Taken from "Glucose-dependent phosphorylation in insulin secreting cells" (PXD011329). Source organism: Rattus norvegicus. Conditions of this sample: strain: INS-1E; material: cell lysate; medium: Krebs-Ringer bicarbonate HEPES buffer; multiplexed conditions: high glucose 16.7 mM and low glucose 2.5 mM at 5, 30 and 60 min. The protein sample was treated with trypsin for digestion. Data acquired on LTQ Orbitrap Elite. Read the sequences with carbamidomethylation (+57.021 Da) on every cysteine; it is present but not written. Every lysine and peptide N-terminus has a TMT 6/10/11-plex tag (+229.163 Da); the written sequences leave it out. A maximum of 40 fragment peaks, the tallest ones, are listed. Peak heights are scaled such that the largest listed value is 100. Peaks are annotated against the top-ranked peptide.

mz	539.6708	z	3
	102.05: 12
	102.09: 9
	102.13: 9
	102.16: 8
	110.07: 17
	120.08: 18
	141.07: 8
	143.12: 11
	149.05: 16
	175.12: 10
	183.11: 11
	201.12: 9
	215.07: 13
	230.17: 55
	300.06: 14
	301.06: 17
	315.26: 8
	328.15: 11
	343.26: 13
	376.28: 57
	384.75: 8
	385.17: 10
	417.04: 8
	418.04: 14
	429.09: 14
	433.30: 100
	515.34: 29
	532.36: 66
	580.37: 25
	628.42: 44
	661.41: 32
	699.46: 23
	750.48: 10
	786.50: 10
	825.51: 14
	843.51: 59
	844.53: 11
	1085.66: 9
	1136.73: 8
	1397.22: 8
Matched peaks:
- y1 +K, 376.28
- y2 +G, 433.30
- y3 +V, 532.36
- y4 +E, 661.41
- b1 +I, 343.26
- b3 +AT, 515.34
- b4 +L, 628.42
- b5 +A, 699.46
- b7 +SG, 843.51
- a1, 315.26
- E immonium, 102.05
- intact tag, 230.17
Peptide call: IATLASGLEVGK [99%]
Chemical formula: C67[13C]8H131N15[15N]2O21
Backbone bonds with an ion: 9 of 11
Protein match: Sodium/potassium-transporting ATPase subunit alpha-3 (Atp1a3, P06687)
Residues: 260-271
Taxon: Rattus norvegicus